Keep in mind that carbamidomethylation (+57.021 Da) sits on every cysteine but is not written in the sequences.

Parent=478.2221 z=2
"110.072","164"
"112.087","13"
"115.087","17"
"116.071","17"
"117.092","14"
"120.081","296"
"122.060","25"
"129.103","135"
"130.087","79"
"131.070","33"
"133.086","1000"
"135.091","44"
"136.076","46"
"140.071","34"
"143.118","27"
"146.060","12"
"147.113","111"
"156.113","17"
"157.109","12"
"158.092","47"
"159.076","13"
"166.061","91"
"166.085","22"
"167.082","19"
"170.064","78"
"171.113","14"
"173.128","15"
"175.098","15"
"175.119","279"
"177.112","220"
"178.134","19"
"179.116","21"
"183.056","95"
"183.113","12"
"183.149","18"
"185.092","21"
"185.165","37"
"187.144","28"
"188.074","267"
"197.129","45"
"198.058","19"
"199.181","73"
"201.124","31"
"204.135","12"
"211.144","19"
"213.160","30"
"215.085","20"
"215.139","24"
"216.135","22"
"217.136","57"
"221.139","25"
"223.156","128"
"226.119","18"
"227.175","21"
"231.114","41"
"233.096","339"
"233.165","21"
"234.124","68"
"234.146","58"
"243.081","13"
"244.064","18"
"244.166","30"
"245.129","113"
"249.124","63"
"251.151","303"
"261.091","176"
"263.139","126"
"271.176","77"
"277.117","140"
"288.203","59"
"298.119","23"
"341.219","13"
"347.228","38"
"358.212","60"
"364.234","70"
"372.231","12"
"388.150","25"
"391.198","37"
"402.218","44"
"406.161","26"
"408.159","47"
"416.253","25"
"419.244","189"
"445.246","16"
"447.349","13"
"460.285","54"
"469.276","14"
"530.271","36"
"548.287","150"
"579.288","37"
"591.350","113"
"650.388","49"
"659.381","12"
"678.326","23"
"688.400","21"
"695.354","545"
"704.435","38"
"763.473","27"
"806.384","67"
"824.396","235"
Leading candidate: MEFEMLR
Match confidence: 99%
Modifications: none; Error: -0.7 ppm; Explained intensity: 35%; Order not shown by the fragments: none
Identified fragments: [(112.087, "immonium R-NH3"), (120.081, "immonium F"), (157.109, "y1-H2O"), (158.092, "y1-NH3"), (175.119, "y1"), (233.096, "a2"), (243.081, "b2-H2O"), (261.091, "b2"), (271.176, "y2-NH3"), (288.203, "y2"), (388.150, "internal EFE-H2O"), (402.218, "y3-NH3"), (406.161, "internal EFE"), (408.159, "b3"), (419.244, "y3"), (530.271, "y4-H2O"), (548.287, "y4"), (678.326, "y5-NH3"), (695.354, "y5"), (806.384, "y6-H2O"), (824.396, "y6")]

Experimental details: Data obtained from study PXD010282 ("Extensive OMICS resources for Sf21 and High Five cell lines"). Species in the dataset: Spodoptera frugiperda and Trichoplusia ni. Experimental condition: strain: Sf21; material: cells; extract: tryptic peptides, high pH reversed-phase prefractionated; method: MaxQuant Andromeda peak list, HCD FTMS. Protease: trypsin. Processing: isotope clusters collapsed and converted to charge 1; other peaks left as measured.